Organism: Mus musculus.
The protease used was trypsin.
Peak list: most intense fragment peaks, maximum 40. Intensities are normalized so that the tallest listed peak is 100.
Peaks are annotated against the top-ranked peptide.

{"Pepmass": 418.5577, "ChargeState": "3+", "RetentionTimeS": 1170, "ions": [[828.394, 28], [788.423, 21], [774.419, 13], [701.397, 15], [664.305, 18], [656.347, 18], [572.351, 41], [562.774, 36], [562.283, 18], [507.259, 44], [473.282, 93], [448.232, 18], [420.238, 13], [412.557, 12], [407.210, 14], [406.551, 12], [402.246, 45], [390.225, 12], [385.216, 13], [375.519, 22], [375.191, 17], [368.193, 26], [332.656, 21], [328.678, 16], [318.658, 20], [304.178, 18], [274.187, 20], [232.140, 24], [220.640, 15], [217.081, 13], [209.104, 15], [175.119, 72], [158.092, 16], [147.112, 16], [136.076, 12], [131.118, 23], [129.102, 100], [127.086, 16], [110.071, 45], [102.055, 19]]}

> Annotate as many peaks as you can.
m/z 102.055: a1
m/z 110.071: imm(H)
m/z 158.092: y1-NH3
m/z 175.119: y1
m/z 209.104: int. AH
m/z 217.081: int. SE
m/z 274.187: y2
m/z 332.656: b6-H2O^2
m/z 385.216: y3-NH3
m/z 402.246: y3
m/z 412.557: prec-H2O^3
m/z 448.232: b4-H2O
m/z 473.282: y4
m/z 572.351: y5
m/z 664.305: b6-H2O
m/z 701.397: y6
m/z 788.423: y7

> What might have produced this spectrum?
EKAHSEVAQVR
Reliability: 99%

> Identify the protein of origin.
Ankycorbin (Rai14, Q9EP71), residues 814 to 824.